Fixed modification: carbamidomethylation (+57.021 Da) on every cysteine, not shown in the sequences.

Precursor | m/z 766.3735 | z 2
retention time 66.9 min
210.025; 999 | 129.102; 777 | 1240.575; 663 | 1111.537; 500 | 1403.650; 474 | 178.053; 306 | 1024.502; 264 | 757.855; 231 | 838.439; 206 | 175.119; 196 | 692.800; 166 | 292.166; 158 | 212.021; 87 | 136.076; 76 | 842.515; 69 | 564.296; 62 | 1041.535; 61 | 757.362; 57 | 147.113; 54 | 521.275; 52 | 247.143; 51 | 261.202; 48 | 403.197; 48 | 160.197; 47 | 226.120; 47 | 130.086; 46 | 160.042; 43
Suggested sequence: KYESGEATQYISR
Probability correct: 99%
PTMs: none | Molecular formula: C66H102N18O24 | Calculated mass: 1530.7314 Da | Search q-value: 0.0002 | Protein's organism: Drosophila melanogaster
Labelled peaks:
210.025; 999 <?> | 129.102; 777 <?> | 1240.575; 663 <y(11)> | 1111.537; 500 <y(10)> | 1403.650; 474 <y(12)> | 178.053; 306 <?> | 1024.502; 264 <y(9)> | 757.855; 231 <p-NH3^2> | 838.439; 206 <y(7)> | 175.119; 196 <y(1)> | 692.800; 166 <?> | 292.166; 158 <b(2)> | 212.021; 87 <?> | 136.076; 76 <immonium Y> | 842.515; 69 <?> | 564.296; 62 <?> | 1041.535; 61 <?> | 757.362; 57 <p-H2O^2> | 147.113; 54 <?> | 521.275; 52 <y(4)-NH3> | 247.143; 51 <?> | 261.202; 48 <?> | 403.197; 48 <b(3)-H2O> | 160.197; 47 <?> | 226.120; 47 <?> | 130.086; 46 <?> | 160.042; 43 <?>

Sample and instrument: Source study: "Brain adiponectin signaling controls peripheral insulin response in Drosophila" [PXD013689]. The specimen is from Drosophila melanogaster. The protein sample was treated with trypsin for digestion. Acquisition instrument: Q Exactive.